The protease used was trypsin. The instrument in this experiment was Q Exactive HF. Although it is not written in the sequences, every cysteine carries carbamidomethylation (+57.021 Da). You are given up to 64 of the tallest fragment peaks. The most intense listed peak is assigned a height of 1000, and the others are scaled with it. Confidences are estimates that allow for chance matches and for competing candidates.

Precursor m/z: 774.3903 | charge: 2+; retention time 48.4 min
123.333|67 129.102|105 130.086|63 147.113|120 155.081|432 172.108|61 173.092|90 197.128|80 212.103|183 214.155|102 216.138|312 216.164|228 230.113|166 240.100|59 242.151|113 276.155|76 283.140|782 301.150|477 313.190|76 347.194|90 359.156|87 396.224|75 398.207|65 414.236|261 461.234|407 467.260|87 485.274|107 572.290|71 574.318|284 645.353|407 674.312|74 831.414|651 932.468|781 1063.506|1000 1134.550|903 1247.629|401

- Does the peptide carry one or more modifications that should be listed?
  None to report.

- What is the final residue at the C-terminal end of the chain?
  It is lysine (K).

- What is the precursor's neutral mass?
  Subtract 1.00728 from the m/z and multiply the result by 2: 1546.766 Da.

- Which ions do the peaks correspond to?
  147.113 = y1, 276.155 = y2, 347.194 = y3, 461.234 = y4, 574.318 = y5, 645.353 = y6, 831.414 = y8, 932.468 = y9, 1063.506 = y10, 1134.550 = y11, 1247.629 = y12, 173.092 = b2, 301.150 = b3, 414.236 = b4, 485.274 = b5, 129.102 = y1-18, 130.086 = y1-17, 155.081 = b2-18, 283.140 = b3-18, 396.224 = b4-18, 467.260 = b5-18, 212.103 = internal-TQ-18, 214.155 = internal-QL-28, 230.113 = internal-TQ, 242.151 = internal-QL, 359.156 = internal-TGEA

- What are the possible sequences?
  ATQLAMTGEALNAEK - almost certain

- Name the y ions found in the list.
  y1, y2, y3, y4, y5, y6, y8, y9, y10, y11 and y12.